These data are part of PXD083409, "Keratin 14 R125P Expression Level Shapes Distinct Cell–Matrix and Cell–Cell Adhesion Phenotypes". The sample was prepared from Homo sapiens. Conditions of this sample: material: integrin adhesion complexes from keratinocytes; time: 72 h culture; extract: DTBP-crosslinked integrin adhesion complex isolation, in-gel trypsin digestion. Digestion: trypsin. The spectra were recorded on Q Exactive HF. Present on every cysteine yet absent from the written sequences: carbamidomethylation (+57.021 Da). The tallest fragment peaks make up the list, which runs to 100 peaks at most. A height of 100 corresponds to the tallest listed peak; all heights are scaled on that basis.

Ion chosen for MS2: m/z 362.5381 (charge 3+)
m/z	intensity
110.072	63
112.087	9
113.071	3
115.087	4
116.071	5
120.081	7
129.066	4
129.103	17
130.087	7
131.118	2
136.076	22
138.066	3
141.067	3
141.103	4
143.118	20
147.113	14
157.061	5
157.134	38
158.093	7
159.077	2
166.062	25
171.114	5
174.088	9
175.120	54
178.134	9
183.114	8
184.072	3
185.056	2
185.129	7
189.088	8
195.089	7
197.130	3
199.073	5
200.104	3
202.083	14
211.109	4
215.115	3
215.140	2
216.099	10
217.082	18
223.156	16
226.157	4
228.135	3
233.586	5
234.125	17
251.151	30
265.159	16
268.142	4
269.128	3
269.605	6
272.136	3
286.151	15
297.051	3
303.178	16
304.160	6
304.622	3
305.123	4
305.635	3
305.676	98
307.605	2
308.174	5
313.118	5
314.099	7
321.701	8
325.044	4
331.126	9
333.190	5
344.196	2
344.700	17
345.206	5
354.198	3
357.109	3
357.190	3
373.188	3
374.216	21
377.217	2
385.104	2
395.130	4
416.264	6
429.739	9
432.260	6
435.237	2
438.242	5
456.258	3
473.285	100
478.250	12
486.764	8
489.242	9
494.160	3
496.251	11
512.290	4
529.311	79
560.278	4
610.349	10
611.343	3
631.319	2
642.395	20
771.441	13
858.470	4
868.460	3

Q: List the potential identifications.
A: LNSELPKER
Reliability: very high

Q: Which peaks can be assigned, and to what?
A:
  175.120 y1
  304.160 y2
  432.260 y3
  529.311 y4
  265.159 y4^2
  642.395 y5
  321.701 y5^2
  771.441 y6
  858.470 y7
  429.739 y7^2
  486.764 y8^2
  228.135 b2
  158.093 y1-NH3
  286.151 y2-H2O
  512.290 y4-NH3
  377.217 y6-H2O^2
  478.250 y8-NH3^2
  211.109 b2-NH3
  313.118 int. NSE-H2O
  331.126 int. NSE
  112.087 imm(R-NH3)